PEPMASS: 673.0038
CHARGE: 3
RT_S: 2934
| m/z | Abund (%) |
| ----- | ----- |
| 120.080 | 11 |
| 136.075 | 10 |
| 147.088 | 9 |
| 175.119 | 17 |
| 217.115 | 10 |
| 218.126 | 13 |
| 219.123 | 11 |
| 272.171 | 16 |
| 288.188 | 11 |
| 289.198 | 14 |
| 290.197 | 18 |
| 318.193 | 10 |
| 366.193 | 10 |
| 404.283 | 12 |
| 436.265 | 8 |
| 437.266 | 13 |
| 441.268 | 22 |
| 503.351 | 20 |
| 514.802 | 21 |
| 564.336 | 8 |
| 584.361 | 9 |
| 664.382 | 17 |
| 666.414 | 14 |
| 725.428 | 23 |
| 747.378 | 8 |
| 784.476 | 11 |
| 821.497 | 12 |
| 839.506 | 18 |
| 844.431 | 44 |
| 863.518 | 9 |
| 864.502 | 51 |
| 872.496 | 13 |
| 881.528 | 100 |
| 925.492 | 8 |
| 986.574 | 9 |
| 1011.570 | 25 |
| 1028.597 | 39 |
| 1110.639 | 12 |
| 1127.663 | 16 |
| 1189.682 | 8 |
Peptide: (tmtpro)-VVYSGDTM(ox)PC(cam)EALVR
Reliability: 99%
Modifications: a TMTpro tag on the N-terminus, oxidation on M8 and carbamidomethylation on C10 | Chemical formula: C80[13C]7H142N20[15N]2O28S2 | Calculated monoisotopic mass: 2015.9981 Da | Mass error: -4.2 ppm | Backbone bonds with an ion: 7 of 14 | Observed mass: 2015.990 Da | Order not fixed by the main ion series: S4-D6, T7-M8, C10-V14
Fragment matches:
136.075 Imm-Y
175.119 y1
404.283 b1
503.351 b2
666.414 b3
747.378 y6
844.431 y7
925.492 b6

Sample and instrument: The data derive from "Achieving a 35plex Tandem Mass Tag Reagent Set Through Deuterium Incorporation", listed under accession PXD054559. organism=Homo sapiens. Protease: trypsin. Fragmentation was carried out by HCD.